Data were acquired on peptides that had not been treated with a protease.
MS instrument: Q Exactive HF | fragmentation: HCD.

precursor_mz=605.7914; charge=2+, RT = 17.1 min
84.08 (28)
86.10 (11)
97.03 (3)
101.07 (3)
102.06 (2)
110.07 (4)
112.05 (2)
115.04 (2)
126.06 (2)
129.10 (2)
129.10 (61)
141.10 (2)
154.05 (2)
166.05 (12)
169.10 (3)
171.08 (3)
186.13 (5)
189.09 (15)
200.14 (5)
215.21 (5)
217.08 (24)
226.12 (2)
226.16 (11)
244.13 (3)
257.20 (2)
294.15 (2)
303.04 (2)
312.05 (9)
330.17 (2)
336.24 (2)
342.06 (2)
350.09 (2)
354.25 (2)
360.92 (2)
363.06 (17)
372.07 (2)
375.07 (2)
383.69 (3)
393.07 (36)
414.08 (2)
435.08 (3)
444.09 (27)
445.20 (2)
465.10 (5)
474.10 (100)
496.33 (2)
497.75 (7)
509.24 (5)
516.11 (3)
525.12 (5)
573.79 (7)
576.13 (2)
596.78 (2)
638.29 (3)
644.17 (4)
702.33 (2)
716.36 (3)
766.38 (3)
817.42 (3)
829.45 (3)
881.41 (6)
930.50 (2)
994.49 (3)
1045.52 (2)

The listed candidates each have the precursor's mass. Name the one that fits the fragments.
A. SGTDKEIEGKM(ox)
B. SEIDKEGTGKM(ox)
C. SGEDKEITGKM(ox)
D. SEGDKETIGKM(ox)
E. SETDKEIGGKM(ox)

B (SEIDKEGTGKM(ox)).

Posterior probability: 0.99
Annotation: 84.08 Imm-K-NH3, 86.10 Imm-L/I, 102.06 Imm-E, 166.05 y1, 189.09 a2, 217.08 b2, 294.15 y2, 330.17 b3, 383.69 y7^2, 445.20 b4, 497.75 y9^2, 509.24 y5, 573.79 precursor-CH4SO^2, 596.78 precursor-H2O^2, 638.29 y6, 702.33 b6, 766.38 y7, 817.42 y8-CH4SO, 881.41 y8, 930.50 y9-CH4SO, 994.49 y9, 1045.52 b10